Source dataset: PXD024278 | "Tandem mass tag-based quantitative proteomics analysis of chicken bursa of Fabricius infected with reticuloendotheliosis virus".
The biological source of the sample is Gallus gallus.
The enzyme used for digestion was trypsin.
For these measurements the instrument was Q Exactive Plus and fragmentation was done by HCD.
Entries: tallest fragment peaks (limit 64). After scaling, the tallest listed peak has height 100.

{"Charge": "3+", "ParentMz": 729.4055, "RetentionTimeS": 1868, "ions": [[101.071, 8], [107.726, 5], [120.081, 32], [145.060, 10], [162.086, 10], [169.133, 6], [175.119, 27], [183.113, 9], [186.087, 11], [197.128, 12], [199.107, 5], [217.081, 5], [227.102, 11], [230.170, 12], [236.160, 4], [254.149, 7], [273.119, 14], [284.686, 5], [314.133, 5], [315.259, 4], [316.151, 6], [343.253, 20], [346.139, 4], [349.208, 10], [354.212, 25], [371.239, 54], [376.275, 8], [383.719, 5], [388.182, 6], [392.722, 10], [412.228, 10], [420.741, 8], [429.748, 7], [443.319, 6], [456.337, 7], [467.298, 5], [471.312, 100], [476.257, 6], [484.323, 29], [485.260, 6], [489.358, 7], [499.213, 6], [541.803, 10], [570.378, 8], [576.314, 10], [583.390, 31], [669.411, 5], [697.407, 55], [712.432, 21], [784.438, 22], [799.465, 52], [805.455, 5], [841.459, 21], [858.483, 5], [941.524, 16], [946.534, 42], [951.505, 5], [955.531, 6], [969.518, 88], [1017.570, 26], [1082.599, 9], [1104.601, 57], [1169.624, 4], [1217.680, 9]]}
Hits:
* [TMT6plex]-LQPESGQISAFSEVLPVR	0.99
Modifications: a TMT 6/10/11-plex tag on the N-terminus; Intensity explained: 83%; Cleavages seen: 15 of 17; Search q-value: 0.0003; Order taken from the database: P3-E4, P16-V17
Annotated peaks: 101.071 [imm(Q)] | 120.081 [imm(F)] | 145.060 [int. SG] | 169.133 [int. PV-CO] | 175.119 [y(1)] | 186.087 [int. GQ] | 197.128 [int. PV] | 199.107 [int. PE-CO] | 217.081 [int. ES] | 227.102 [int. PE] | 230.170 [whole tag] | 273.119 [int. SGQ] | 314.133 [int. PES] | 315.259 [a(1)] | 316.151 [int. SEV] | 343.253 [b(1)] | 354.212 [y(3)-NH3] | 371.239 [y(3)] | 443.319 [a(2)] | 467.298 [y(4)-NH3] | 471.312 [b(2)] | 484.323 [y(4)] | 499.213 [int. PESGQ] | 583.390 [y(5)] | 669.411 [a(4)] | 697.407 [b(4)] | 712.432 [y(6)] | 784.438 [b(5)] | 799.465 [y(7)] | 841.459 [b(6)] | 941.524 [a(7)] | 946.534 [y(8)] | 951.505 [b(7)-H2O] | 969.518 [b(7)] | 1017.570 [y(9)] | 1082.599 [b(8)] | 1104.601 [y(10)] | 1169.624 [b(9)] | 1217.680 [y(11)]